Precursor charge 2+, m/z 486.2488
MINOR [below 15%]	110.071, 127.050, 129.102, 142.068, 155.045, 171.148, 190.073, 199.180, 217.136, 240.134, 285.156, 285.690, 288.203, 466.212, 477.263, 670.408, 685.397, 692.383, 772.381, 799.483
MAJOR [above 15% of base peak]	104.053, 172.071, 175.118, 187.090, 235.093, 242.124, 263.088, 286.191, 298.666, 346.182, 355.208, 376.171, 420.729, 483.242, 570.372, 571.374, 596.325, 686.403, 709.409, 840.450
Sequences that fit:
  MMIIHNGR, probability 0.99
Mods: none
Chemical formula: C40H70N14O10S2
Monoisotopic mass: 970.4841 Da
Precursor mass error: -1.1 ppm
Bonds covered: 6 of 7
Protein's organism: Akkermansia muciniphila
Assignments: 596.325 y_5; 483.242 y_4; 709.409 y_6; 263.088 b_2; 235.093 a_2; 172.071 int. NG; 840.450 y_7; 355.208 y_6^2; 104.053 immonium M; 420.729 y_7^2; 242.124 y_4^2; 346.182 y_3; 298.666 y_5^2; 376.171 b_3; 175.118 y_1; 110.071 immonium H; 466.212 y_4-NH3; 692.383 y_6-NH3

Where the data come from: Sample origin: Akkermansia muciniphila ATCC BAA-835. Protein digestion was performed with trypsin. Fragment spectra were generated by HCD and measured on Orbitrap Exploris 480.